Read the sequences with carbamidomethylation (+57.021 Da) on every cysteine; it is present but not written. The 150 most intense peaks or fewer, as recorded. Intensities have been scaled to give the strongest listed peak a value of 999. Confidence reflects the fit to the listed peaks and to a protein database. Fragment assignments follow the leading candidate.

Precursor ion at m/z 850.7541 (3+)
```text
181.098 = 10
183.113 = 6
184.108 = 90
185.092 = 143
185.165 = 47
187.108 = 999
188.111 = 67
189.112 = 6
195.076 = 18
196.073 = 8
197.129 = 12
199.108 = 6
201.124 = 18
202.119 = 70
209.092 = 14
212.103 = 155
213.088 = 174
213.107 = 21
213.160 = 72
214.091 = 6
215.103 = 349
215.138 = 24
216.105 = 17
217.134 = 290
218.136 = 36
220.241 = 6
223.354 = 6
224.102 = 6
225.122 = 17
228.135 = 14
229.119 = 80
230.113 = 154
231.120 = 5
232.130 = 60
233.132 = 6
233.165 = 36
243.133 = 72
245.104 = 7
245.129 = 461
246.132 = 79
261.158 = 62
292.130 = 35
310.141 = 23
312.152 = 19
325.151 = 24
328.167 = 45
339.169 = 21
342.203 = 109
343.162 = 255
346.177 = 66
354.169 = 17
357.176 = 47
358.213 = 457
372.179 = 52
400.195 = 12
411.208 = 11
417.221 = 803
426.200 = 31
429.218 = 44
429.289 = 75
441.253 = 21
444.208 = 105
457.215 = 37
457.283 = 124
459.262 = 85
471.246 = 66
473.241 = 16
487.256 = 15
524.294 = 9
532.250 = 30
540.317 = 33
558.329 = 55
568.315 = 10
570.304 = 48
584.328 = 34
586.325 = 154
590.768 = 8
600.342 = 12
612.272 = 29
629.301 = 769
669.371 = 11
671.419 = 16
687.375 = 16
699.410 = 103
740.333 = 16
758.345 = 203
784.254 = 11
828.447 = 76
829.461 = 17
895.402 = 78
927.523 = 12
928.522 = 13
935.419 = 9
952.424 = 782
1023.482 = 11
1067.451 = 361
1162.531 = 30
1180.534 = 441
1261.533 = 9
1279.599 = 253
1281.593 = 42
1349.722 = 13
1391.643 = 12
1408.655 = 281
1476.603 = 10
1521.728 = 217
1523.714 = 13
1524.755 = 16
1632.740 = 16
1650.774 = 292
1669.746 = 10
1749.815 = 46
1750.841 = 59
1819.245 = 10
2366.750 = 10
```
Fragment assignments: 417.221 y4, 532.250 y5, 629.301 y6, 758.345 y7, 895.402 y8, 952.424 y9, 1067.451 y10, 1180.534 y11, 590.768 y11(2+), 1279.599 y12, 1408.655 y13, 1521.728 y14, 1650.774 y15, 215.103 b2, 343.162 b3, 444.208 b4, 400.195 y4-NH3, 612.272 y6-NH3, 740.333 y7-H2O, 1162.531 y11-H2O, 325.151 b3-H2O, 426.200 b4-H2O, 187.108 a2, 181.098 int TP-H2O, 185.092 int PD-CO, 185.165 int LV-CO, 199.108 int TP, 201.124 int VE-CO, 202.119 int QT-CO, 212.103 int QT-H2O, 213.088 int PD, 213.160 int LV, 215.138 int EL-CO, 217.134 int PF-CO, 225.122 int EL-H2O, 228.135 int VQ, 229.119 int VE, 230.113 int QT, 233.165 int FL-CO, 243.133 int EL, 245.129 int PF, 261.158 int FL, 328.167 int TPF-H2O, 342.203 int LVE, 346.177 int TPF, 354.169 int ELE-H2O, 358.213 int PFL, 372.179 int ELE, 457.283 int PFLV, 459.262 int TPFL, 471.246 int VELE, 586.325 int PFLVE, 699.410 int PFLVEL, 188.111 a2 iso1, 189.112 a2 iso2, 213.107 int QT-H2O iso1, 214.091 int PD iso1, 216.105 b2 iso1, 218.136 int PF-CO iso1, 246.132 int PF iso1
Ranked matches:
  DVQTPFLVELEVLDGHEPDGGQR, 99%
Elemental formula: C111H172N30O39
Precursor mass error: +0.3 ppm
Cleavages seen: 15 of 22
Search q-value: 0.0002
Species: Mus musculus

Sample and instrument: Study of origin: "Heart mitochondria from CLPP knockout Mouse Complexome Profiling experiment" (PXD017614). The material is from Mus musculus. Conditions of this sample: material: heart mitochondria; extract: digitonin, BN-PAGE gel slices. The digest was prepared with trypsin. These spectra were measured on Q Exactive. Charge deconvolution was applied to those fragments whose charge was readable.